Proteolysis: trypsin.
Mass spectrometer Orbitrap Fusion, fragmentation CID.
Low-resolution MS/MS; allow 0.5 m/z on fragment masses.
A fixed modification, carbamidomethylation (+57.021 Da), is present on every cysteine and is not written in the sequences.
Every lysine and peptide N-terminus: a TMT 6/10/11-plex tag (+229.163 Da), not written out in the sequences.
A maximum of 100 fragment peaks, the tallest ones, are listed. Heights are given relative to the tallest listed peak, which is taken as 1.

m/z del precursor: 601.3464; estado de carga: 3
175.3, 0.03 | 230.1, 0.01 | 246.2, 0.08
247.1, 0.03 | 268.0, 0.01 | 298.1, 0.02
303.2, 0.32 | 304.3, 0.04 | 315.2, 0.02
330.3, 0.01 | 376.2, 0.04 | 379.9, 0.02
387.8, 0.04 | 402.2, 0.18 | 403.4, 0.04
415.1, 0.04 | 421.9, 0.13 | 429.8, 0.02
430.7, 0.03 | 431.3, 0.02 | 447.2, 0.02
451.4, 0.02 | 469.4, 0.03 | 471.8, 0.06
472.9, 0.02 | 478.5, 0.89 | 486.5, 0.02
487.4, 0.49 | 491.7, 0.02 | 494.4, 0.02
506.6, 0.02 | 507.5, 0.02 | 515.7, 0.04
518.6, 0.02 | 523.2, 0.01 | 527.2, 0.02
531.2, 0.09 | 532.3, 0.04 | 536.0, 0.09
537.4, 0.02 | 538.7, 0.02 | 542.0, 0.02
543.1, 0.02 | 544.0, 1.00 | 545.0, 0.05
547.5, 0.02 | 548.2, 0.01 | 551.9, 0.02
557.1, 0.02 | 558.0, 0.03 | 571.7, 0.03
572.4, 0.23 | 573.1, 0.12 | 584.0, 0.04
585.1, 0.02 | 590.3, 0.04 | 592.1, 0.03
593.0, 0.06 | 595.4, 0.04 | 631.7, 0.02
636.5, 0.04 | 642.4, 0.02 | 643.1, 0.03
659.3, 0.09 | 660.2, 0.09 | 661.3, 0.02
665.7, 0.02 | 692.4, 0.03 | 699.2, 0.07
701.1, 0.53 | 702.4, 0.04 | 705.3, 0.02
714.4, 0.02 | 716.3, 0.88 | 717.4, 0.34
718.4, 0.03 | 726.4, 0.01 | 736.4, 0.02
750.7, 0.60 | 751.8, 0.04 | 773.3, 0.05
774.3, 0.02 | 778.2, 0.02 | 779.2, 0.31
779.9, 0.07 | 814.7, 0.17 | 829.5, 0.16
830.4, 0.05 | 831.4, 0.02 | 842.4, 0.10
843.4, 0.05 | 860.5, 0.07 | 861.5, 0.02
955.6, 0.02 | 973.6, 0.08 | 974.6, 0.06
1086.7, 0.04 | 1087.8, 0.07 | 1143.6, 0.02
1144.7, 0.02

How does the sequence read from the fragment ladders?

The precursor's neutral mass is 1801.017 Da, given m/z 601.3464 and charge 3+.

Here is the y series, read from the C-terminus and starting from water plus a proton (19.018):
y1 175.3: +156.3 = R
y2 246.2: +70.9 = A
y3 303.2: +57.0 = G
y4 402.2: +99.0 = V
y5 531.2: +129.0 = E
y6 659.3: +128.1 = Q
y7 716.3: +57.0 = G
y8 829.5: +113.2 = L/I
Last y ion to MH+: 972.5 = residues left unassigned

b series, N-terminal end first, starting from the mass of a proton (1.007):
b 660.2: +659.2 = residues left unassigned
b 860.5: +200.3 = a gap that fits A + E, or L/I + S, or T + V (order open)
b 973.6: +113.1 = L/I
b 1086.7: +113.1 = L/I
b 1143.6: +56.9 = G

Sequence with mass gaps: [659.2 Da][200.3 Da]LLGQEVGAR. L is written for L/I.

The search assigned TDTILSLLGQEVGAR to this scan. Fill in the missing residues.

Gap 659.2 -> (tmt)-TDTI (659.369)
Gap 200.3 -> LS (200.116)
Peptide mass: 1801.015 Da (calculated).

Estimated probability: 0.99
Annotated peaks: y1 175.3, y2 246.2, y3 303.2, y4 402.2, y4+i 403.4, y9^2 471.8, b7-18^2 478.5, b7^2 487.4, y5 531.2, y5+i 532.3, b8^2 544.0, b10^2 636.5, y6 659.3, b4 660.2, b4+i 661.3, b11^2 701.1, y7 716.3, y7+i 717.4, b12^2 750.7, b13^2 779.2, b14^2 814.7, y8 829.5, y8+i 830.4, b6-18 842.4, b6-18+i 843.4, b6 860.5, b6+i 861.5, b7 973.6, b7+i 974.6, b8 1086.7, b9 1143.6, b9+i 1144.7